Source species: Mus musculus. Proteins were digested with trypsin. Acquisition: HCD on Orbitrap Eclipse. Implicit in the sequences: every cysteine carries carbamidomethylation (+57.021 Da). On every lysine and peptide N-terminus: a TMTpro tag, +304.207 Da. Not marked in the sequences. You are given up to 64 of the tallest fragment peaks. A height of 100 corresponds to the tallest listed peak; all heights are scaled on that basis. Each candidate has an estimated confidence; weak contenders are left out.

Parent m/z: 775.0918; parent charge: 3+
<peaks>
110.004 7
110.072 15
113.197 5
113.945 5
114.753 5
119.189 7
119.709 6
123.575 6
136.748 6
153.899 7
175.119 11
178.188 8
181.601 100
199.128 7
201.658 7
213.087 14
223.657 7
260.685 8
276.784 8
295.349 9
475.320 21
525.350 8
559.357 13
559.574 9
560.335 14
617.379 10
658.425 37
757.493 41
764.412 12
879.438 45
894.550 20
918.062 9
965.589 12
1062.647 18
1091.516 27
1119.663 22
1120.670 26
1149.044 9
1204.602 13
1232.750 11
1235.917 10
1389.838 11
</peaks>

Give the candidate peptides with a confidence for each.
GLSSDDPDLGPAHVVTVIAR, probability 0.99

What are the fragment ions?
mz,ion
175.119,y1
559.357,y5
658.425,y6
757.493,y7
894.550,y8
965.589,y9
1062.647,y10
1119.663,y11
560.335,y11++
1232.750,y12
475.320,b2
764.412,b5
879.438,b6
1091.516,b8
1204.602,b9
213.087,DP internal
110.072,immonium H
1120.670,y11 iso1